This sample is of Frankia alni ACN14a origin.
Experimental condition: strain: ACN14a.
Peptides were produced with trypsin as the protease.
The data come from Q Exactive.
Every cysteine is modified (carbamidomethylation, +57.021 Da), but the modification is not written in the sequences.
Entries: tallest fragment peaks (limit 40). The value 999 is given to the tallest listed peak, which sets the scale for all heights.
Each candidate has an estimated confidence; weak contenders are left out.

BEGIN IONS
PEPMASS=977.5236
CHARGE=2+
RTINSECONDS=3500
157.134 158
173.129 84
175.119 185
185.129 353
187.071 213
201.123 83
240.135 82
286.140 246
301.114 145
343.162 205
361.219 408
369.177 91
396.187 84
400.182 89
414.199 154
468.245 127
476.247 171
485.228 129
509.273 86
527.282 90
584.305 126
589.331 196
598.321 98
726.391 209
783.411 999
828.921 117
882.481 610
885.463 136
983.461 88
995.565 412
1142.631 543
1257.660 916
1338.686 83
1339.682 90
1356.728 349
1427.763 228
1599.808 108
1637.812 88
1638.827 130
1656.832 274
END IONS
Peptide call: LALGGDAVDFLVGHLDSVR
Est. probability: 0.99
Elemental formula: C87H140N24O27 | Calculated mass: 1953.0320 Da | Explained intensity: 84% | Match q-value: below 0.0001 | Protein match: 3-ketoacyl-acyl carrier protein oxidoreductase (Partial match) (FRAAL3642, Q0RJM7) | Location: 368-386 | Protein's organism: Frankia alni | Order taken from the database: L1-A2, G5-D6, S17-V18
Ion assignments: y7 783.411 | y11 1257.660 | y8 882.481 | y10 1142.631 | y9 995.565 | y3 361.219 | b2 185.129 | y12 1356.728 | y16 1656.832 | internal-DAV 286.140 | y13 1427.763 | internal-DA 187.071 | y6 726.391 | internal-LGGD 343.162 | y5 589.331 | y1 175.119 | y4 476.247 | a2 157.134 | internal-GGDA 301.114 | y17++ 885.463 | y16-H2O 1638.827 | y16++ 828.921 | y15 1599.808 | b7 598.321 | b6 527.282 | b6-H2O 509.273